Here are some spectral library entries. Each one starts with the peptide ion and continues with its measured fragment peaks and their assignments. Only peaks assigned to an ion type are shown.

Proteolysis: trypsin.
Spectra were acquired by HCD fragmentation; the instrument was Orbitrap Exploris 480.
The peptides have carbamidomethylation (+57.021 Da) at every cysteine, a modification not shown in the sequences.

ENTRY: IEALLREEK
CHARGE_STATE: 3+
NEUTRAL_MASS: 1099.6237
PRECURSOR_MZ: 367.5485
m/z,RelativeIntensity,Ion
112.087,172,R-NH3 immonium
129.102,999,y1-H2O
130.086,426,y1-NH3
147.113,660,y1
215.139,410,a2
243.135,147,b2
258.145,194,y2-H2O
276.155,198,y2
394.237,272,y6^2+
429.756,348,y7^2+
485.270,376,y8-H2O^2+
494.275,198,y8^2+
561.299,218,y4
656.375,117,y5-H2O
674.382,683,y5
787.465,462,y6
Confidence: almost certain

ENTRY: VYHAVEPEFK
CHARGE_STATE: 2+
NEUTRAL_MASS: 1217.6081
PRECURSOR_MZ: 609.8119
m/z,RelativeIntensity,Ion
110.071,999,H immonium
120.081,359,F immonium
129.102,398,y1-H2O
130.086,192,y1-NH3
136.076,394,Y immonium
147.113,380,y1
171.113,34,int. AV
181.108,114,int. HA-CO
199.108,39,int. EP-CO
209.103,331,int. HA
227.103,157,int. EP
235.144,281,a2
263.139,30,b2
273.135,51,int. YH-CO
276.171,84,y2-H2O
294.181,678,y2
301.130,210,int. YH
308.172,104,int. HAV
372.167,81,int. YHA
374.171,115,int. PEF
382.187,106,b3-H2O
398.703,37,b7^2+
400.197,587,b3
405.213,40,y3-H2O
423.225,42,y3
437.214,288,int. HAVE
443.240,43,a4
469.741,36,y8-H2O^2+
471.235,287,b4
478.745,859,y8^2+
502.266,47,y4-H2O
520.276,849,y4
542.309,33,a5
560.277,116,y9^2+
570.303,163,b5
631.308,157,y5-H2O
649.319,150,y5
671.350,32,a6
699.345,248,b6
748.387,352,y6
819.424,775,y7
925.439,80,b8
938.475,28,y8-H2O
956.483,260,y8
Confidence: almost certain